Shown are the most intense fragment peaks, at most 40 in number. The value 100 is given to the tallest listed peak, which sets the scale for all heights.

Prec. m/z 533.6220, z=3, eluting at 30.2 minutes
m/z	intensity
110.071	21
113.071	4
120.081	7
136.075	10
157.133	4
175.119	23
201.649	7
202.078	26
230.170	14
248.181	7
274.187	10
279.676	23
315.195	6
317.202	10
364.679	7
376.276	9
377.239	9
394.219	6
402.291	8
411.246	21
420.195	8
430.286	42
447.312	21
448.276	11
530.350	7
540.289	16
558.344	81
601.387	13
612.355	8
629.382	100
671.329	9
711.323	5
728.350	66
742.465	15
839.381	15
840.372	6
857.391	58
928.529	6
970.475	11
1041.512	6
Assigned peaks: 110.07 is H immonium | 175.12 is y1 | 230.17 is cleaved tag | 274.19 is y2 | 317.20 is b1 | 364.68 is y6++ | 394.22 is y3-NH3 | 402.29 is a2 | 411.25 is y3 | 420.20 is y7-H2O++ | 430.29 is b2 | 530.35 is a3 | 540.29 is y4 | 558.34 is b3 | 601.39 is a4 | 612.36 is b4-NH3 | 629.38 is b4 | 671.33 is y5 | 711.32 is y6-NH3 | 728.35 is y6 | 742.47 is b5 | 839.38 is y7-H2O | 840.37 is y7-NH3 | 857.39 is y7 | 928.53 is b7 | 970.48 is y8 | 1041.51 is y9
Putative IDs:
1) (+229.16)-SIQALEGMEHVR - secure, 99%
Modified residues: a TMT 6/10/11-plex tag on the N-terminus
Theoretical neutral mass: 1597.8449 Da
Mass error: -0.5 ppm
Explained intensity: 80%
Bonds covered: 11 of 11
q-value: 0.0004
Specificity: one end was not made by the enzyme
Residues the ladder does not order: none

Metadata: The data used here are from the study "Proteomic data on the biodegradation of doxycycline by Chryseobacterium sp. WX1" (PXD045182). The biological material was derived from Chryseobacterium sp. P567. A doxycycline-degrading bacterium, Chryseobacterium sp. WX1, was studied to understand the molecular basis of doxycycline degradation. Cells were grown in triplicate in degradation medium with or without doxycycline (50 mg/L) for 24 h, and proteomes were compared by TMT-labelled quantitative proteomics, with the pooled TMT sample fractionated into 14 runs. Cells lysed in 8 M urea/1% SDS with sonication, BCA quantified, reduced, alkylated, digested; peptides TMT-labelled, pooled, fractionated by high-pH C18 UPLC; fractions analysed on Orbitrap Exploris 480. Proteins were cut into peptides with trypsin. Data were collected with HCD fragmentation on Orbitrap Exploris 480.